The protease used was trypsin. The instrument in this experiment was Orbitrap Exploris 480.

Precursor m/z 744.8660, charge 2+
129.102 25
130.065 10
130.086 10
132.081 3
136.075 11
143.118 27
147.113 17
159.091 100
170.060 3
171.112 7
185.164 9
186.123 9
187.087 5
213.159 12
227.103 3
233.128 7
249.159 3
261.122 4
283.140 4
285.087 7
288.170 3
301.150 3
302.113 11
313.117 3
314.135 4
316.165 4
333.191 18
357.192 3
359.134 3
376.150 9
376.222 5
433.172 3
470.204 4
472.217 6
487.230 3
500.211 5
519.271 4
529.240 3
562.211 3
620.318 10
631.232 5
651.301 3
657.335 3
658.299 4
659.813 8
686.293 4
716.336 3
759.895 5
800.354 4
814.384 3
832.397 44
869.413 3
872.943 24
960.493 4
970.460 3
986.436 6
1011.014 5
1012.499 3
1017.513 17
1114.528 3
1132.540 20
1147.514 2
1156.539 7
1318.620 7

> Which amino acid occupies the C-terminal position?
That is lysine (K).

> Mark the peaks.
129.102 [y(1)-H2O], 130.086 [y(1)-NH3], 143.118 [a(2)], 147.113 [y(1)], 159.091 [imm W], 171.112 [b(2)], 186.123 [int(GK)], 301.150 [int(DGK)], 302.113 [int(WD)], 314.135 [int(PDT)], 316.165 [y(2)-NH3], 333.191 [y(2)], 357.192 [b(3)], 359.134 [int(WDG)], 472.217 [b(4)], 487.230 [int(WDGK)], 500.211 [int(PDTW)], 519.271 [y(3)], 529.240 [b(5)], 620.318 [y(4)], 651.301 [y(10)-NH3++], 657.335 [b(6)], 659.813 [y(10)++], 686.293 [int(PDTWW)], 814.384 [y(6)-H2O], 832.397 [y(6)], 869.413 [b(8)], 960.493 [y(7)], 970.460 [b(9)], 1017.513 [y(8)], 1114.528 [y(9)-H2O], 1132.540 [y(9)], 1156.539 [b(10)], 1318.620 [y(10)]

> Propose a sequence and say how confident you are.
GLWDGKPDTWWK (almost certain)

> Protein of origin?
ABC-type dipeptide transport system, periplasmic component (Ferpe_0304, H9UAA2), residues 226 to 237; the same sequence is also encoded elsewhere (other genes: 2).

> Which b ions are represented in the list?
b2, b3, b4, b5, b6, b8, b9 and b10.